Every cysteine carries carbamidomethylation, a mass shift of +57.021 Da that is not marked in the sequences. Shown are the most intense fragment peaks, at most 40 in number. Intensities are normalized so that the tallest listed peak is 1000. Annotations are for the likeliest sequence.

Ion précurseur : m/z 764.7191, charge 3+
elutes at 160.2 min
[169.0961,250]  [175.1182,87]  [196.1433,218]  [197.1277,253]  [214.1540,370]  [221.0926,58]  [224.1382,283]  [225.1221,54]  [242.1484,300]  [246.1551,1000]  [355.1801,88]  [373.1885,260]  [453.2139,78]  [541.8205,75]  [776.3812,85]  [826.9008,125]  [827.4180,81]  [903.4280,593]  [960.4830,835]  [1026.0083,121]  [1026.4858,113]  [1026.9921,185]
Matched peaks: 175.1182: y1 +R, 246.1551: y2 +A, 776.3812: y14 2+, 826.9008: y15 2+ +T, 960.4830: y18 2+ +PAV, 1026.0083: y19 2+ +M, 242.1484: b2 +QL, 373.1885: b3 +M, 903.4280: y17-NH3 2+, 224.1382: b2-H2O, 225.1221: b2-NH3, 355.1801: b3-H2O, 453.2139: b4-NH3, 214.1540: a2, 169.0961: internal PA
Putative IDs:
#1 QLMPAVTIGNTQIPANPYDAR plus a sodium ion in place of a proton (+21.982 Da), site not determined	0.40

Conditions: Sample details: organism: Trichodesmium; material: colonies of mixed morphology; setting: open ocean surface, subtropical Atlantic; extract: SDS protein extract, tryptic digest. Digestion protease: trypsin. Data acquired on Q Exactive HF.